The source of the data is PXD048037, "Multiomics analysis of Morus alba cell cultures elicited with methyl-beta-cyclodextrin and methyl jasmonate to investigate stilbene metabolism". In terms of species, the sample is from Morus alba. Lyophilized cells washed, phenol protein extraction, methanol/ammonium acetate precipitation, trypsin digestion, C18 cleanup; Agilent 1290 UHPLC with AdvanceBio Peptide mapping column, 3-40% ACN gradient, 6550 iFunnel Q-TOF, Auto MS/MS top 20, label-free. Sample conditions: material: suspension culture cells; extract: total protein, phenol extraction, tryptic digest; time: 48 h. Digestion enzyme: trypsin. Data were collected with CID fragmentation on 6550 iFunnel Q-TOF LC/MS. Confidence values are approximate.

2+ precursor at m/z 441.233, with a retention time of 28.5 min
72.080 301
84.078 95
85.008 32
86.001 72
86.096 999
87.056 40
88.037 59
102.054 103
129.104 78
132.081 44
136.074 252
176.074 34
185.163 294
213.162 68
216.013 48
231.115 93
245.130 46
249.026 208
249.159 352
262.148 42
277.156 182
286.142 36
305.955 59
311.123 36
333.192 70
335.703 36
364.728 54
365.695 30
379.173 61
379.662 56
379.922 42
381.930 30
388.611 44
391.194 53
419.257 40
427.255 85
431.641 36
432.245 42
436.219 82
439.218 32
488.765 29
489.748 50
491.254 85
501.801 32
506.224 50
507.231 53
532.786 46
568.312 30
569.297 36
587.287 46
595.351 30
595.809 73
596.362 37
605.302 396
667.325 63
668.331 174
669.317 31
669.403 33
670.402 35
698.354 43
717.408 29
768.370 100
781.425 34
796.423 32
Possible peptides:
- LYNGTWK, probability 90%
PTMs: none | Formula: C42H60N10O11 | Matched intensity: 45% | Bond coverage: 4 of 6 | Measured neutral mass: 880.451 Da | Residues whose order the peaks leave open: G4-T5, W6-K7
Fragment ions:
72.080 301 none
84.078 95 none
85.008 32 none
86.001 72 none
86.096 999 L/I immonium
87.056 40 N immonium
88.037 59 none
102.054 103 none
129.104 78 y1-H2O+
132.081 44 none
136.074 252 Y immonium
176.074 34 none
185.163 294 none
213.162 68 none
216.013 48 none
231.115 93 none
245.130 46 none
249.026 208 none
249.159 352 a2+
262.148 42 none
277.156 182 b2+
286.142 36 none
305.955 59 none
311.123 36 none
333.192 70 y2+
335.703 36 none
364.728 54 none
365.695 30 none
379.173 61 none
379.662 56 none
379.922 42 none
381.930 30 none
388.611 44 none
391.194 53 b3+
419.257 40 none
427.255 85 none
431.641 36 none
432.245 42 none
436.219 82 none
439.218 32 none
488.765 29 none
489.748 50 none
491.254 85 y4+
501.801 32 none
506.224 50 none
507.231 53 none
532.786 46 none
568.312 30 none
569.297 36 none
587.287 46 y5-H2O+
595.351 30 none
595.809 73 none
596.362 37 none
605.302 396 y5+
667.325 63 none
668.331 174 none
669.317 31 none
669.403 33 none
670.402 35 none
698.354 43 none
717.408 29 none
768.370 100 y6+
781.425 34 none
796.423 32 none